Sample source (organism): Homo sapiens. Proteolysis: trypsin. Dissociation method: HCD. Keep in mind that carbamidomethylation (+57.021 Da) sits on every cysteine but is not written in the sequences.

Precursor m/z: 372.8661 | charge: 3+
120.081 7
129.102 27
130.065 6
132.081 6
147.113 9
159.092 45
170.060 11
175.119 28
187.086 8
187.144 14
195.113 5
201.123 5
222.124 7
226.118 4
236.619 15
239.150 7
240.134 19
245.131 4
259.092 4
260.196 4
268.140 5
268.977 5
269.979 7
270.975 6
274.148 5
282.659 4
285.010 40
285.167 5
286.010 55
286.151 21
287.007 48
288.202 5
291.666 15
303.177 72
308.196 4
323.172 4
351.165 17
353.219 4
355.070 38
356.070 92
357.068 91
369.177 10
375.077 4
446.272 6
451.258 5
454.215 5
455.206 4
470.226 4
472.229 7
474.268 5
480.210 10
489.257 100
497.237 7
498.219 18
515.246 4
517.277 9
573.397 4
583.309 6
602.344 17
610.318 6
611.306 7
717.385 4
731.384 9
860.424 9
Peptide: QKEELWQR
Match probability: 99%
Competing matches: none found
PTMs: none | Theoretical neutral mass: 1115.5724 Da | Precursor mass error: +3.7 ppm | Share of listed intensity explained: 40% | Backbone bonds with an ion: 6 of 7 | Source protein: Condensin-2 complex subunit G2 (NCAPG2, Q86XI2) | Residues: 46-53 | Order not fixed by the main ion series: Q1-K2
Peak assignments: b2-H2O++ 120.081, Imm-W 159.092, y1+ 175.119, y3-NH3++ 236.619, b2-H2O+ 239.150, b2-NH3+ 240.134, y3++ 245.131, y2-H2O+ 285.167, y2-NH3+ 286.151, y2+ 303.177, b3-NH3+ 369.177, y3-NH3+ 472.229, y3+ 489.257, b4-H2O+ 497.237, b4-NH3+ 498.219, b4+ 515.246, y4+ 602.344, b5-H2O+ 610.318, b5-NH3+ 611.306, y5+ 731.384, y6+ 860.424